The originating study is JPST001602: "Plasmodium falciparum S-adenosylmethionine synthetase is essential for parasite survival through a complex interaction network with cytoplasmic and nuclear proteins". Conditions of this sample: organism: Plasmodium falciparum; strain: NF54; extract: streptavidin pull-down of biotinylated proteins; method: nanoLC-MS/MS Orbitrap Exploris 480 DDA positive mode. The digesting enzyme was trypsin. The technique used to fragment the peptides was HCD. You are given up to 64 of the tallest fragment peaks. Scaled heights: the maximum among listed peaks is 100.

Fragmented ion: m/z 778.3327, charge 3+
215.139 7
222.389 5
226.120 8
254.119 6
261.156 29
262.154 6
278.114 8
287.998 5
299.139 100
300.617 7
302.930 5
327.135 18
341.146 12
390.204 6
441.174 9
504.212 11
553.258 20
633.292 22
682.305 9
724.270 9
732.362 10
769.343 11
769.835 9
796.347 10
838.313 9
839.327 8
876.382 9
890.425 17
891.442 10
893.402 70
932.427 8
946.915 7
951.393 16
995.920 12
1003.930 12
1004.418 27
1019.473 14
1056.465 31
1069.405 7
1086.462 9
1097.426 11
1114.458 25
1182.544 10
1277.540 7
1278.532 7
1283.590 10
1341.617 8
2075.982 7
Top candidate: YYNNDGGEHNIYPNEYENK [0.99]
Formula: C102H137N27O37; Calculated monoisotopic mass: 2331.9669 Da; Matched intensity: 57%; Backbone bonds with an ion: 10 of 18; Neutral mass: 2331.976 Da; Order not shown by the fragments: N4-H9, N10-I11, N18-K19
Fragment assignments:
261.156 y2
278.114 int. YN
299.139 a2
327.135 b2
341.146 int. PNE
390.204 y3
441.174 b3
504.212 int. YPNE
553.258 y4
633.292 y10-18^2
682.305 y5
796.347 y6
876.382 y7-17
893.402 y7
946.915 y16^2
1003.930 y17^2
1056.465 y8
1283.590 y10